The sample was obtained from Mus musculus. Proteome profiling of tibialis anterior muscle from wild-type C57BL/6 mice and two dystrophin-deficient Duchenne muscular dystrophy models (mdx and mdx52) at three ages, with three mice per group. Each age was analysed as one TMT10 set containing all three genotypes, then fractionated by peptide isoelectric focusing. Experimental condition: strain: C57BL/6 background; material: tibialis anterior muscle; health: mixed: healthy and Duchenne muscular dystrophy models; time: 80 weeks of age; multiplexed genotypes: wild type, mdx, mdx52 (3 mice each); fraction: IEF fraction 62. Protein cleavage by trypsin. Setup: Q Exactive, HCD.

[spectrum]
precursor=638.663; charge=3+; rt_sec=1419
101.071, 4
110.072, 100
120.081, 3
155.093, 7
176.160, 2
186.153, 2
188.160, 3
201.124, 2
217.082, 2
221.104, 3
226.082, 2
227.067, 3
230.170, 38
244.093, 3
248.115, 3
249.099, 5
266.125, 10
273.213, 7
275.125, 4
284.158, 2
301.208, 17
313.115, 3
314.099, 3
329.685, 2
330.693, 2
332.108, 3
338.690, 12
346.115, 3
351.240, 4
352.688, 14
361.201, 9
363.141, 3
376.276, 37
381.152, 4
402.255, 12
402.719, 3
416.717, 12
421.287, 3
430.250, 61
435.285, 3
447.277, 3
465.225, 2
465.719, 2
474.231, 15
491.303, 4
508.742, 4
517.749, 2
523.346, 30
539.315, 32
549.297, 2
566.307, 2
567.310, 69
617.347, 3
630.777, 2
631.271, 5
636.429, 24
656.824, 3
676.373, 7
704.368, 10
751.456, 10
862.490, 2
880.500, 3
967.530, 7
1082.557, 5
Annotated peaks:
y1 +K[TMT6plex]	376.28
y2 +F	523.35
y3 +L	636.43
y4 +D	751.46
y5 +E	880.50
y6 +S	967.53
y7 +D	1082.56
b1 +[TMT6plex]-A	301.21
b2 +E	430.25
b3 +H	567.31
b3++	284.16
b4 +H	704.37
b4++	352.69
b5++ +Q	416.72
b6++ +D	474.23
b7++ +S	517.75
y5-H2O	862.49
b3-H2O	549.30
b6-H2O++	465.23
b6-NH3++	465.72
b7-H2O++	508.74
b9-H2O++	630.78
b9-NH3++	631.27
a1	273.21
a2	402.26
a3	539.32
a4	676.37
int(SE)	217.08
int(QD)	244.09
int(HQ)	266.13
int(HH)	275.13
int(DSE-H2O)	314.10
int(DSE)	332.11
int(HQD)	381.15
Imm-Q	101.07
Imm-H	110.07
Imm-F	120.08
intact tag	230.17
Possible sequences: {"[TMT6plex]-AEHHQDSEDLFK[TMT6plex]": 0.99}
Modified residues: a TMT 6/10/11-plex tag on the N-terminus and a TMT 6/10/11-plex tag on K12 | Elemental formula: C78[13C]8H130N20[15N]2O27 | Share of listed intensity explained: 86% | Cleavages seen: 11 of 11 | Observed mass: 1912.967 Da